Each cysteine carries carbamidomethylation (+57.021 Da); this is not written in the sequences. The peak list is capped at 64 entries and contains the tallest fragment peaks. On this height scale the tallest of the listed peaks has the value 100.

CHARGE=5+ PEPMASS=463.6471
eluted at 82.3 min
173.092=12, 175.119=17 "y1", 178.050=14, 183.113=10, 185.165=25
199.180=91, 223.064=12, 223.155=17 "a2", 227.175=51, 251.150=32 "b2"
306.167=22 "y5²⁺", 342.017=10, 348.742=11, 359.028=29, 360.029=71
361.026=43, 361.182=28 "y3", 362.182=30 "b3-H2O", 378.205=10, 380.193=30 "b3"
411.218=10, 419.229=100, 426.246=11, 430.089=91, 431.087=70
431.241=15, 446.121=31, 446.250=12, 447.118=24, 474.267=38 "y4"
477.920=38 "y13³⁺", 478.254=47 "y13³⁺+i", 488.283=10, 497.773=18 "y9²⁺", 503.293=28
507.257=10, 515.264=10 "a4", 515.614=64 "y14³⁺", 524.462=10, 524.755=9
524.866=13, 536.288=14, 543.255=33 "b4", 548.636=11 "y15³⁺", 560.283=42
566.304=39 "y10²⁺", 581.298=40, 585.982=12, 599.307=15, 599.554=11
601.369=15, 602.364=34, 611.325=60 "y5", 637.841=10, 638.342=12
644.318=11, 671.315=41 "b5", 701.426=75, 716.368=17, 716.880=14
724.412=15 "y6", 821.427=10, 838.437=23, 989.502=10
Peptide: HIEYQVLGDKHGNVIHLGER - 0.99
Modified residues: none
Theoretical neutral mass: 2313.1978 Da
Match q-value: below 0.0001
Protein's organism: Aquifex aeolicus

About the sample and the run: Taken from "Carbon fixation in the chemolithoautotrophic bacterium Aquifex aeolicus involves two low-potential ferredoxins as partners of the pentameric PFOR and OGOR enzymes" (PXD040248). Biological source: Aquifex aeolicus. The protein sample was treated with trypsin for digestion. Mass spectrometer Q Exactive, fragmentation HCD.